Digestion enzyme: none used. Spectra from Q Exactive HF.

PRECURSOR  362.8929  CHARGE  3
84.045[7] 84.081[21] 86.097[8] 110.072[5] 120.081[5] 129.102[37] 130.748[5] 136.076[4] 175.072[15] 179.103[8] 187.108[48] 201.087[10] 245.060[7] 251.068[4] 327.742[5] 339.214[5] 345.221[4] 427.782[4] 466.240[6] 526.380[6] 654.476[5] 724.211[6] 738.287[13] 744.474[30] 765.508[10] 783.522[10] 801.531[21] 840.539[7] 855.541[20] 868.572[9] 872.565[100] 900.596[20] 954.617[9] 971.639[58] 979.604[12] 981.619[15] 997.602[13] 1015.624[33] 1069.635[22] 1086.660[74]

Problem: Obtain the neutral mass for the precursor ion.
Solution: It is 1085.657 Da, since (m/z − 1.00728) × 3 gives that value.

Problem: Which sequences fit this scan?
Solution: DVKKRIKEA (99%)

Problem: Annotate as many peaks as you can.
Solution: 872.57 y7 | 1086.66 precursor | 971.64 y8 | 187.11 a2 | 744.47 y6 | 84.08 imm K-NH3 | 855.54 y7-NH3 | 997.60 b8 | 979.60 b8-H2O | 201.09 y2-H2O | 868.57 b7 | 954.62 y8-NH3 | 86.10 imm L/I | 84.05 imm E-H2O | 526.38 KKRI internal | 427.78 y7-H2O++

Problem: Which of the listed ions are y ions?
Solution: y6, y7 and y8.

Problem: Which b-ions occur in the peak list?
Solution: b7 and b8.

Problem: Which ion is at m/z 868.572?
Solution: m/z 868.572 is labelled b7, which refers to the first 7 residues (DVKKRIK), charge 1+.

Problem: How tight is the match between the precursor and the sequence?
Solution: The mass error is +1.1 ppm, as the calculated m/z is 362.8925.